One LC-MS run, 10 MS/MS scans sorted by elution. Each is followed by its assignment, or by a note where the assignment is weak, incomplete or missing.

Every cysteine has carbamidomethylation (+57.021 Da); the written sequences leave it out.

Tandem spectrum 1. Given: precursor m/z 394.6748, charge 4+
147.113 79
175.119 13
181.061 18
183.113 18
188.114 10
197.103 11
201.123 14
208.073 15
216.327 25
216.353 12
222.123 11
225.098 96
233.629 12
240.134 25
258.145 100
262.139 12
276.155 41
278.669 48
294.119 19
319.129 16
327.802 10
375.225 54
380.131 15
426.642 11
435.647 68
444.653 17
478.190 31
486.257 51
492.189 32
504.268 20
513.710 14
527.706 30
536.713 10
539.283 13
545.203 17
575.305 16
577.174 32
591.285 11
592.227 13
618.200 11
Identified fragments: y_1 (147.113), y_3++ (188.114), y_3 (375.225), y_4-H2O (486.257), y_4 (504.268), b_11-H2O++ (527.706), b_11++ (536.713), b_12-H2O++ (592.227)
Top candidate: AESGGTEEHSSEEVK
Certainty: 0.55
Close rivals: none of these (0.45)
Measured neutral mass: 1574.670 Da

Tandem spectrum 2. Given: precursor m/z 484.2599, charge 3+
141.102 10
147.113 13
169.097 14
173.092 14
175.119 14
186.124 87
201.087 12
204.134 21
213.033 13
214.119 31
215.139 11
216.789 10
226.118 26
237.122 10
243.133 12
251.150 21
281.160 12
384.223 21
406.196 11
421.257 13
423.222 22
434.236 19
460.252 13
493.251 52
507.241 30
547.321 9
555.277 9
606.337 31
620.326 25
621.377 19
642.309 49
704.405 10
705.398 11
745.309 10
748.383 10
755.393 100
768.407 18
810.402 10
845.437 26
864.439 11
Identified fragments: y_1 (147.113), y_2-H2O (186.124), y_2 (204.134), b_2 (251.150), y_4 (406.196), y_8++ (423.222), b_4 (493.251), y_5 (507.241), b_5 (606.337), y_6 (620.326), internal-PQITSD (642.309), y_7 (748.383), y_8 (845.437)
Top candidate: IHNQIPQITSDGK
Certainty: 0.99
Theoretical neutral mass: 1449.7576 Da
Intensity explained: 46%
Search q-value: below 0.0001
Source protein: ATP-dependent RNA helicase DDX1 (DDX1, Q0IIK5)
Measured neutral mass: 1449.758 Da
Residues whose order the peaks leave open: I1-H2, N3-Q4, S10-D11

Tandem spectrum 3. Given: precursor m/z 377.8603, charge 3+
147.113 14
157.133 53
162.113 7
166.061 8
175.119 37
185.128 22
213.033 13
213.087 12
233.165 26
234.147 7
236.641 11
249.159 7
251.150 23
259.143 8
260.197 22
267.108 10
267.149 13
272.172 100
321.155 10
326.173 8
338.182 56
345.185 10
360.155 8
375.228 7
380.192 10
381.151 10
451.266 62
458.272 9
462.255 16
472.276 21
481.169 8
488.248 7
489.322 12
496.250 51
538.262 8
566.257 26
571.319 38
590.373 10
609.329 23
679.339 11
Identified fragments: y_1 (147.113), y_4++ (236.641), y_2 (260.197), y_3 (375.228), b_4-H2O (380.192), y_4 (472.276)
Top candidate: GDKPFDPDLK
Certainty: 0.90
Theoretical neutral mass: 1130.5608 Da
Intensity explained: 11%
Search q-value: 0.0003
Source protein: Alpha-2-antiplasmin (SERPINF2, P28800)
Measured neutral mass: 1130.559 Da
Residues whose order the peaks leave open: G1-D6

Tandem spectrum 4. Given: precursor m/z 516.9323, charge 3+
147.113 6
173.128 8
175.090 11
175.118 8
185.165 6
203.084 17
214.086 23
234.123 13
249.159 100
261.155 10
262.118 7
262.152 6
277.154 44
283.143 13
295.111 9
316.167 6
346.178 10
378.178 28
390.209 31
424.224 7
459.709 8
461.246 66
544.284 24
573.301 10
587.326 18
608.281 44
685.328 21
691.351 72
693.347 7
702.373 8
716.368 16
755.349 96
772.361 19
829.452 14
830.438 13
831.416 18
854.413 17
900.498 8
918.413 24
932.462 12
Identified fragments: y_1 (147.113), a_2 (185.165), b_8++ (459.709), y_12-H2O++ (716.368), b_8 (918.413)
Top candidate: VLEM(ox)EGKDEELIK
Certainty: 0.60
Close rivals: none of these (0.40)
Measured neutral mass: 1547.775 Da
Likely co-fragmented peptide: IYFM(ox)AGASR (2+, m/z 516.25): y_1 (175.118), y_2 (262.152), b_2 (277.154), y_4 (390.209), b_3 (424.224), y_5 (461.246), y_6 (608.281), y_7 (755.349)

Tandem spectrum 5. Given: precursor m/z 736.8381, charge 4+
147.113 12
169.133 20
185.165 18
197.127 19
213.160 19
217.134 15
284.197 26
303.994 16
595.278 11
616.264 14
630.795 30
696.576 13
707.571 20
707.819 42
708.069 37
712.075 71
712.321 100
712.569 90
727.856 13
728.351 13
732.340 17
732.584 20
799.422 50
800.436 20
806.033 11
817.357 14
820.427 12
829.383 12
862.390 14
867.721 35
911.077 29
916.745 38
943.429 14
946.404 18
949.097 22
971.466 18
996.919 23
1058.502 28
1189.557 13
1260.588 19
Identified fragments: y_1 (147.113), a_2 (169.133), b_2 (197.127), y_11++ (616.264), y_27++++ (712.075), y_27++++ isotope (712.321), y_27++++ 2nd isotope (712.569), parent-H2O++++ (732.340), parent-NH3++++ (732.584), y_24+++ (829.383), y_25+++ (867.721), y_26+++ (916.745), y_18++ (946.404), y_27+++ (949.097), y_19++ (996.919)
Top candidate: VPFDAATLHTSTAMAAQHGM(ox)DDDGRGQK
Certainty: 0.75
Close rivals: VPFDAATLHTSTAM(ox)AAQHGMDDDGRGQK (0.15)
These differ only in where the modification sits.
Source protein: Gelsolin (GSN, Q3SX14)
Measured neutral mass: 2943.323 Da
Likely co-fragmented peptide: VLAMSGDPNYLHR (2+, m/z 736.87): b_2 (213.160), b_3 (284.197), y_6 (799.422), y_8 (971.466), y_9 (1058.502), y_11 (1260.588)

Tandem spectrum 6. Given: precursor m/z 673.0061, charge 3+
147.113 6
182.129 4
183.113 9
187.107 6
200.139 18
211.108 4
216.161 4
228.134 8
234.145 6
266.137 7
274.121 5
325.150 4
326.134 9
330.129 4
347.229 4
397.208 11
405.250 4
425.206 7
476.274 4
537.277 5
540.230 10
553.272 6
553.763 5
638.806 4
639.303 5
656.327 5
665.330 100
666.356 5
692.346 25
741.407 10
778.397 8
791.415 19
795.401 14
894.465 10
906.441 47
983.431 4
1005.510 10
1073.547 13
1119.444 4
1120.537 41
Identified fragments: y_1 (147.113), y_3-H2O++ (211.108), b_5++ (266.137), y_11++ (638.806), y_11++ isotope (639.303), b_7 (741.407), y_6 (778.397)
Top candidate: HAQPPPLPAQSDPELYEK
Certainty: 0.60
Close rivals: none of these (0.40)
Measured neutral mass: 2015.996 Da
Likely co-fragmented peptide: SDSYVELSQYR (2+, m/z 673.82): y_4 (553.272), y_5 (666.356), y_6 (795.401), y_7 (894.465)

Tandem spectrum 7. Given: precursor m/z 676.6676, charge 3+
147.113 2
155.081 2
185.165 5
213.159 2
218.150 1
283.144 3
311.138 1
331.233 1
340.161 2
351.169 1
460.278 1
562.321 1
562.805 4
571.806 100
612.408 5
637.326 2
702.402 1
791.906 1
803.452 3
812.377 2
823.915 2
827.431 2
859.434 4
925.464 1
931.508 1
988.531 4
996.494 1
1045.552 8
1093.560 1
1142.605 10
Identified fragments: a_2 (283.144), b_2 (311.138), y_10-H2O++ (562.321), y_10-NH3++ (562.805), y_15++ (823.915), y_16-CH4SO++ (827.431), y_16++ (859.434)
Top candidate: YFAGTM(ox)AEETAPAVLERR
Certainty: 0.60
Close rivals: none of these (0.40)
Measured neutral mass: 2026.981 Da

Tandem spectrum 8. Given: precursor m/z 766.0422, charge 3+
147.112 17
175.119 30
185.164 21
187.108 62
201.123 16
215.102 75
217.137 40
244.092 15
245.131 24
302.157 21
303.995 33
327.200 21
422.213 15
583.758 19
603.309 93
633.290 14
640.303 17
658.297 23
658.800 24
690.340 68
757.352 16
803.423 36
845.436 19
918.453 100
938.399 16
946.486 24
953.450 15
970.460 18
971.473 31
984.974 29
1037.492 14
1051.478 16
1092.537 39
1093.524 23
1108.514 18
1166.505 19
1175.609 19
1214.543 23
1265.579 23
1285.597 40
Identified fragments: y_1 (175.119), a_2 (187.108), internal-LS (201.123), b_2 (215.102), y_5++ (302.157), y_5 (603.309), b_12++ (633.290), y_6 (690.340), y_7 (803.423), y_8 (918.453), y_18++ (984.974), b_10 (1093.524), b_12 (1265.579)
Top candidate: DVLPDHVGIM(ox)DGIDLSPETTR
Certainty: 0.99
Theoretical neutral mass: 2295.1053 Da
Intensity explained: 50%
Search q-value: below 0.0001
Source protein: EPM2A interacting protein 1 (EPM2AIP1, A0AAA9T2N9)
Measured neutral mass: 2295.105 Da
Residues whose order the peaks leave open: D1-V2, P4-M10, D11-G12, P17-T20

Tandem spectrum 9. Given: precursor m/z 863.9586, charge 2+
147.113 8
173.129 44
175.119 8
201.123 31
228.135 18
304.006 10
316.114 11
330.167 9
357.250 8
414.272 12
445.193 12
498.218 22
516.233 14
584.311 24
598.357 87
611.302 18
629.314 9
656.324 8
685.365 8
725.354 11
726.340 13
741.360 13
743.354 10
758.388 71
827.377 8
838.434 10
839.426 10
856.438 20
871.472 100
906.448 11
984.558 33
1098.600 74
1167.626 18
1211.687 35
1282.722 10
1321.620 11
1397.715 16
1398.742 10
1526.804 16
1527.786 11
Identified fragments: y_1 (147.113), a_2 (173.129), b_2 (201.123), internal-LN (228.135), internal-EDA (316.114), b_3 (330.167), y_3 (357.250), y_4 (414.272), b_4 (445.193), b_5-H2O (498.218), b_5 (516.233), y_6 (598.357), b_6-H2O (611.302), b_6 (629.314), b_7-H2O (725.354), y_7-NH3 (741.360), b_7 (743.354), y_7 (758.388), b_8-H2O (838.434), b_8 (856.438), y_8 (871.472), y_9 (984.558), y_10 (1098.600), y_11 (1211.687), y_12 (1282.722)
Top candidate: TVEDALNILCPSGPIK
Certainty: 0.99
Theoretical neutral mass: 1725.8971 Da
Intensity explained: 79%
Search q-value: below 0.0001
Source protein: Beta-galactosidase (GLB1, Q58D55)
Measured neutral mass: 1725.903 Da
Residues whose order the peaks leave open: T1-V2, P11-S12, P14-I15

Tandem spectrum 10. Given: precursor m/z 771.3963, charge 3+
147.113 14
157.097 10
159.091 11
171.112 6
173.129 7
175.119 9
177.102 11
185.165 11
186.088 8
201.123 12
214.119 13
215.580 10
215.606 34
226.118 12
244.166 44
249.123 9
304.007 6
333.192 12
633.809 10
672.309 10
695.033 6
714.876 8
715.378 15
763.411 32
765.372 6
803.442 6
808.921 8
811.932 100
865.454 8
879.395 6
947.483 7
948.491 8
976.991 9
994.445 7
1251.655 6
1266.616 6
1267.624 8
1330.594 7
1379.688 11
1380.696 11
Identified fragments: y_1 (147.113), b_2 (157.097), internal-VA (171.112), internal-GQ (186.088), b_3 (214.119), internal-QP (226.118), y_2 (244.166), b_8-H2O (672.309), y_12++ (714.876), y_13++ (763.411), y_14++ (811.932)
Top candidate: GVGFGSGQPPPYDHLFEVALPK
Certainty: 0.90
Theoretical neutral mass: 2311.1637 Da
Intensity explained: 48%
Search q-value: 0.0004
Source protein: TSC complex subunit 1 (TSC1, A0AAA9SWW0)
Measured neutral mass: 2311.167 Da
Residues whose order the peaks leave open: G1-V2, F4-Q8, P11-L20

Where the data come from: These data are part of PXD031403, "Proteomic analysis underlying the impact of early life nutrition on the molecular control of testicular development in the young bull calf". Origin (species): Bos taurus. Sample conditions: material: testes parenchyma. Enzyme used for proteolysis: trypsin. Mass spectrometer: Q Exactive. Fragmentation method: HCD.